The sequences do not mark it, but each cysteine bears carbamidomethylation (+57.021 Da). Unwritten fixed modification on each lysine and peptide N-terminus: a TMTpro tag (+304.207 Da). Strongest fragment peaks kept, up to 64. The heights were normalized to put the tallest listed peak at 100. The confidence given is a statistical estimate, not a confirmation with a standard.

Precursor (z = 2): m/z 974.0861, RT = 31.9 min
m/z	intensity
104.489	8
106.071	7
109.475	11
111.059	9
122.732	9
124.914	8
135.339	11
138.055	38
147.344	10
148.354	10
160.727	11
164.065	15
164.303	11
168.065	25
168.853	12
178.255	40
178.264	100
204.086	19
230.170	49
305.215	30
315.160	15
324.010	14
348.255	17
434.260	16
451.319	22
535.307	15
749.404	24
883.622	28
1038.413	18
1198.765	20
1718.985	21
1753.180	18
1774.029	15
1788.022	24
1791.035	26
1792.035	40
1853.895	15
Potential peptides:
#1 ETVDSVEKK [0.99]
Modifications: only the fixed ones; Elemental formula: C67[13C]21H150N14[15N]6O27; Explained intensity: 20%; Bonds covered: 5 of 8; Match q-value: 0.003; Species: Mus musculus; Neutral mass: 1946.158 Da
Peaks accounted for:
104.489	8	none
106.071	7	none
109.475	11	none
111.059	9	none
122.732	9	none
124.914	8	none
135.339	11	none
138.055	38	none
147.344	10	none
148.354	10	none
160.727	11	none
164.065	15	none
164.303	11	none
168.065	25	none
168.853	12	none
178.255	40	none
178.264	100	none
204.086	19	none
230.170	49	none
305.215	30	whole tag
315.160	15	none
324.010	14	none
348.255	17	none
434.260	16	b1
451.319	22	y1
535.307	15	b2
749.404	24	b4
883.622	28	y2
1038.413	18	none
1198.765	20	y5
1718.985	21	none
1753.180	18	none
1774.029	15	none
1788.022	24	none
1791.035	26	none
1792.035	40	none
1853.895	15	none

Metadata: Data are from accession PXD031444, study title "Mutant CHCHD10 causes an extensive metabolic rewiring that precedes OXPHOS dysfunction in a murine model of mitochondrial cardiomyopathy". The sample under study is from Mus musculus. Sample details: material: heart. The proteins underwent trypsin digestion. Fragmentation was carried out by HCD, with Orbitrap Fusion Lumos as the instrument.